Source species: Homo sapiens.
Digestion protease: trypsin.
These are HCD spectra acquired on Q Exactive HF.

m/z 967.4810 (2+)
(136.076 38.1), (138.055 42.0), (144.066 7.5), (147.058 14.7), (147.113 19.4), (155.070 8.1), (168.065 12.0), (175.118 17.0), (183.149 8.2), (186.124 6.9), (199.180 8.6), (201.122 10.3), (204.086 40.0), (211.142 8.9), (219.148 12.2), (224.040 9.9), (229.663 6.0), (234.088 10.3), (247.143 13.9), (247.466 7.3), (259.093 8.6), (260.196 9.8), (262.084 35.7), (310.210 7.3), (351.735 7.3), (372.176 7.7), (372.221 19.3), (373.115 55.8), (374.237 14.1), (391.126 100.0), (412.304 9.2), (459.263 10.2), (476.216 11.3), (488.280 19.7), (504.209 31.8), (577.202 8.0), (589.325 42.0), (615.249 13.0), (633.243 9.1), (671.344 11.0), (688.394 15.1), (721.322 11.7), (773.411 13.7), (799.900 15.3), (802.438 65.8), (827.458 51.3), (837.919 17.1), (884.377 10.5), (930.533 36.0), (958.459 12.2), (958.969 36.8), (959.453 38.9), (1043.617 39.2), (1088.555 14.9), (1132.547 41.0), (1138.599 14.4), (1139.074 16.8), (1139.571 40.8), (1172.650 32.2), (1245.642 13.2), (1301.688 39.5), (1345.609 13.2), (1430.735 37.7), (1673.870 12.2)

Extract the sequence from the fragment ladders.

The precursor at m/z 967.4810, charge 2+, has a neutral mass of 1932.947 Da.

y ions in order from the C-terminus, measured from water plus a proton (19.018):
y1 147.113: +128.095 = K
y2 260.196: +113.083 = L/I
y3 374.237: +114.041 = N
y4 488.280: +114.043 = N
y5 589.325: +101.045 = T
y6 688.394: +99.069 = V
y7 802.438: +114.044 = N
y8 930.533: +128.095 = K
y9 1043.617: +113.084 = L/I
y10 1172.650: +129.033 = E
y11 1301.688: +129.038 = E
y12 1430.735: +129.047 = E
MH+ exceeds the last y ion by 503.22, corresponding to a stretch that the mass alone does not identify

Beginning at a proton (1.007), read the b ions from the N-terminus:
b2 262.084: +261.077 = possibly C(+71.04) + S, or M(+15.99) + N
b3 391.126: +129.042 = E
b4 504.209: +113.083 = L/I
b5 633.243: +129.034 = E
b ion 1345.609: +712.366 = a stretch that the mass alone does not identify

From these steps alone: [261.077 Da]ELEEELKNVTNNLK. Any L could be I.

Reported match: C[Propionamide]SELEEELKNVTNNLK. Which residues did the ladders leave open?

261.077 Da is C[Propionamide]S, whose residues add up to 261.078.
Peptide mass: 1932.946 Da (calculated).

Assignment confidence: very strong
Annotated peaks:
* 147.113 = y1
* 260.196 = y2
* 374.237 = y3
* 488.280 = y4
* 589.325 = y5
* 688.394 = y6
* 802.438 = y7
* 930.533 = y8
* 1043.617 = y9
* 1172.650 = y10
* 1301.688 = y11
* 1430.735 = y12
* 262.084 = b2
* 391.126 = b3
* 504.209 = b4
* 633.243 = b5
* 1345.609 = b11
* 373.115 = b3-H2O
* 615.249 = b5-H2O
* 147.058 = a1
* 234.088 = a2
* 476.216 = a4
* 958.459 = p-H2O++
* 958.969 = p-NH3++
* 201.122 = internal VT
* 259.093 = internal EE
* 372.176 = internal ELE